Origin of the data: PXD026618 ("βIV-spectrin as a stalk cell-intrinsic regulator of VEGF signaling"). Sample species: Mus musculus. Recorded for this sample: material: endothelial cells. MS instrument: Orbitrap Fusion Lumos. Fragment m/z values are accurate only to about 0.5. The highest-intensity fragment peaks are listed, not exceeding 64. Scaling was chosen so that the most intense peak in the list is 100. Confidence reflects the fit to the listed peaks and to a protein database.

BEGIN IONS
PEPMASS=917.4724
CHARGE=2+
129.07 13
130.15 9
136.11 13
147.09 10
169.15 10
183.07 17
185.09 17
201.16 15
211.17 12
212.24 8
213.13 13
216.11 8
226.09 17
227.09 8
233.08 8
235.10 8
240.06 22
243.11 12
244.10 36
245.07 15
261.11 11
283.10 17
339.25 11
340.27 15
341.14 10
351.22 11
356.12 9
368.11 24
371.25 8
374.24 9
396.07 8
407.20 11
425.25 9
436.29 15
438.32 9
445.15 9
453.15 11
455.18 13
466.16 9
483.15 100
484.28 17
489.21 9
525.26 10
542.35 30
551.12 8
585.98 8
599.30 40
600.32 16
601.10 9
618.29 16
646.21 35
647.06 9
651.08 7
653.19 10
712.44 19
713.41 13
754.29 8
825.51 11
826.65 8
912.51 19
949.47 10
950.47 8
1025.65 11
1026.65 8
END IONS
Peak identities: [(483.15, "b4"), (599.30, "y6"), (646.21, "b5"), (542.35, "y5"), (368.11, "b3"), (240.06, "b2"), (712.44, "y7"), (912.51, "y9"), (484.28, "b4 iso1"), (618.29, "a5"), (600.32, "y6 iso1"), (136.11, "immonium Y"), (455.18, "a4"), (129.07, "y1-18"), (243.11, "y2-17"), (1025.65, "y10"), (825.51, "y8"), (525.26, "y5-17"), (147.09, "y1"), (647.06, "b5 iso1"), (466.16, "b4-17"), (356.12, "y3-18"), (374.24, "y3"), (445.15, "y4"), (585.98, "y11-18^2"), (1026.65, "y10 iso1")]
Leading candidate: [Gln->pyro-Glu]-QQQDYYLSILGPANIK
Reliability: highly likely, 95%
Elemental formula: C84H128N20O26; Theoretical neutral mass: 1832.9309 Da; Precursor mass error: -0.3 ppm; Intensity explained: 53%; Cleavages seen: 13 of 15